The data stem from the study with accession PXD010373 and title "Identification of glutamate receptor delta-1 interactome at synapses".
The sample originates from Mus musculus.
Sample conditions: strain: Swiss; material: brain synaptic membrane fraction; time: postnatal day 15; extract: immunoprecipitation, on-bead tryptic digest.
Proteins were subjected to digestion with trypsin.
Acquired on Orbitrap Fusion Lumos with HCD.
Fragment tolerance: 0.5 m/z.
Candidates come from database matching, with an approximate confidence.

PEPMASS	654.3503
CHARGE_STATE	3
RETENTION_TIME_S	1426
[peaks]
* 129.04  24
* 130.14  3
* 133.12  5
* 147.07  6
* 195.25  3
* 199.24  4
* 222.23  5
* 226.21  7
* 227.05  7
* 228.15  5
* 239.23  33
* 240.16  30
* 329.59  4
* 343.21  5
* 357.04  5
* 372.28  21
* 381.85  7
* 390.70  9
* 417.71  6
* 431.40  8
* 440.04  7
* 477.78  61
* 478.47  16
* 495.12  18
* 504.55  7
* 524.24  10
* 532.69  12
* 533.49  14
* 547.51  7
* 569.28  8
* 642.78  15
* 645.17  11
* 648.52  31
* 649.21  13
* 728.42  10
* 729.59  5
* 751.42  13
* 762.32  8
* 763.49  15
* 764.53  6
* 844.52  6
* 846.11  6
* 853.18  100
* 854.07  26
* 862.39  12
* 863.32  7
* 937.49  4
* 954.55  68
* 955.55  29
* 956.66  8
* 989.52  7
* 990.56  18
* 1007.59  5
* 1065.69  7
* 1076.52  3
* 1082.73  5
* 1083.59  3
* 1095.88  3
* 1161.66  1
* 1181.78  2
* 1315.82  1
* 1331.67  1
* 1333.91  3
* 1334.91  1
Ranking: {"QKPPEAEVQPEDGALPKK": 0.90}
Modified residues: none
Monoisotopic mass: 1960.0266 Da
Precursor error: +1.3 ppm
Share of listed intensity explained: 62%
Cleavages seen: 8 of 17
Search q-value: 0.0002
Protein: A-kinase anchor protein 5 (Akap5, D3YVF0)
Location: 96-113
Stretches of unproven order: Q1-K2, E5-E7, P10-E11, D12-L15, P16-K17
Peak assignments:
mz,ion
129.04,y1-18 or b2^2+
147.07,y1
226.21,b4^2+
239.23,b2-18
372.28,y3
390.70,b7^2+
477.78,y9^2+
569.28,y16^3+
648.52,parent-18^3+
728.42,y7
729.59,y7 iso1
762.32,b7-18
763.49,b7-17
764.53,b7-17 iso1
853.18,y16^2+
862.39,b8-17
863.32,b8-17 iso1
937.49,y9-17
954.55,y9
955.55,y9 iso1
989.52,b9-18
990.56,b9-17
1007.59,b9
1082.73,y10
1083.59,y10 iso1
1181.78,y11
1331.67,b12-17